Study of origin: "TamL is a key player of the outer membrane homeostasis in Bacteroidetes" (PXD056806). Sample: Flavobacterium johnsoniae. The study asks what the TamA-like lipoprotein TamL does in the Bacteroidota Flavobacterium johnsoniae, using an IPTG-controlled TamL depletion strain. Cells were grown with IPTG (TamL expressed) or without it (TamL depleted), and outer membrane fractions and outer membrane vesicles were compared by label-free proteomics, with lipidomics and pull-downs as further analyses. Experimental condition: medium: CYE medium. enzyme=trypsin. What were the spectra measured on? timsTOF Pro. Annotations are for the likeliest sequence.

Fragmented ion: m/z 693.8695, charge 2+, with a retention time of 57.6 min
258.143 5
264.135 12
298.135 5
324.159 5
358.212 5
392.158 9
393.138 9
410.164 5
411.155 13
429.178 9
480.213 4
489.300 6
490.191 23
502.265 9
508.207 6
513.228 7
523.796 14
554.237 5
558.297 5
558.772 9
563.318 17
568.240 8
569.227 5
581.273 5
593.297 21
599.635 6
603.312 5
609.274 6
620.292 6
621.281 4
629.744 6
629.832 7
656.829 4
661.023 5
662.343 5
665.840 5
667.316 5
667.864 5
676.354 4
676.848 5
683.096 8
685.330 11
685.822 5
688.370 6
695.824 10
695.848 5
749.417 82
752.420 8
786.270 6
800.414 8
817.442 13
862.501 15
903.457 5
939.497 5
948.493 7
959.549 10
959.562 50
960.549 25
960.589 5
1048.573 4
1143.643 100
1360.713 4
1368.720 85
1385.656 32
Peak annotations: [(489.300, "y4"), (749.417, "y6"), (862.501, "y7"), (959.562, "y8"), (523.796, "y9^2"), (1143.643, "y10"), (629.832, "y11^2"), (358.212, "y3-H2O"), (563.318, "y10-H2O^2"), (410.164, "b4-H2O"), (411.155, "b4-NH3"), (508.207, "b5-NH3"), (620.292, "b6-H2O"), (621.281, "b6-NH3"), (502.265, "int. PYLQ"), (603.312, "int. PYLQT")]
Leading candidate: QDPSPLPYLQTK (secure, 99%)
Chemical formula: C63H99N15O20 | Calculated mass: 1385.7191 Da | Mass error: +3.9 ppm | Cleavages seen: 7 of 11 | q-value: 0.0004 | Residues whose order the peaks leave open: P7-Y8, L9-K12